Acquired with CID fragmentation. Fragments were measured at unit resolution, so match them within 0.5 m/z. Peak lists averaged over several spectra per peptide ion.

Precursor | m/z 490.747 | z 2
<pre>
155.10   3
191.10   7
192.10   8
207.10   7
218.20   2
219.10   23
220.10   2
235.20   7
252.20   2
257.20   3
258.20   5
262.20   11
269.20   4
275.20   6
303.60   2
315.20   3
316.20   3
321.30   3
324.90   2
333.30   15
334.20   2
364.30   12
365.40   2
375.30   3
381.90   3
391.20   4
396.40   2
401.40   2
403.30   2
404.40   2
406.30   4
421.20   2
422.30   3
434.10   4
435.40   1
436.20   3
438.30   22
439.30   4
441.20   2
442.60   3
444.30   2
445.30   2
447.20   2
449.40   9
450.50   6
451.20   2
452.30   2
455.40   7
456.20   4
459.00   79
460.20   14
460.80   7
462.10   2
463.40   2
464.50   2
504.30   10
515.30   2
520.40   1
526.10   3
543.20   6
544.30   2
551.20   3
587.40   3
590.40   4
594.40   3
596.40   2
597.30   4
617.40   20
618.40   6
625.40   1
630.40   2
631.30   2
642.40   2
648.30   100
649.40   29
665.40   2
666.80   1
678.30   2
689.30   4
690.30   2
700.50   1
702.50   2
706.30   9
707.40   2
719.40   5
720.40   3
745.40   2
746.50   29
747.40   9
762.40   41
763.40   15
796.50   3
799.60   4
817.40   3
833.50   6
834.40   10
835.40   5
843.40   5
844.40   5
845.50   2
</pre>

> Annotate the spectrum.
275.20 y(2) +QK
438.30 y(3) +Y
648.30 y(5) +PL
762.40 y(6) +N
833.50 y(7) +A
219.10 b(2) +M(ox)A
333.30 b(3) +N
543.20 b(5) +PL
706.30 b(6) +Y
834.40 b(7) +Q
257.20 y(2)-H2O
258.20 y(2)-NH3
421.20 y(3)-NH3
315.20 b(3)-H2O
316.20 b(3)-NH3
689.30 b(6)-NH3
817.40 b(7)-NH3
191.10 a(2)
515.30 a(5)
439.30 y(3) M+1
544.30 b(5) M+1
649.40 y(5) M+1
690.30 b(6)-NH3 M+1
707.40 b(6) M+1
763.40 y(6) M+1
835.40 b(7) M+1

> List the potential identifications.
M(ox)ANPLYQK
Estimated confidence: 99%
Alternatives: none

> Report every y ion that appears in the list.
y2, y3, y5, y6 and y7.

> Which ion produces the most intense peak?
m/z 648.30 is labelled y(5), which refers to the last 5 residues (PLYQK), charge 1+.

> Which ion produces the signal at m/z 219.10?
m/z 219.10 is due to b(2), that is, the first 2 residues (MA), charge 1+.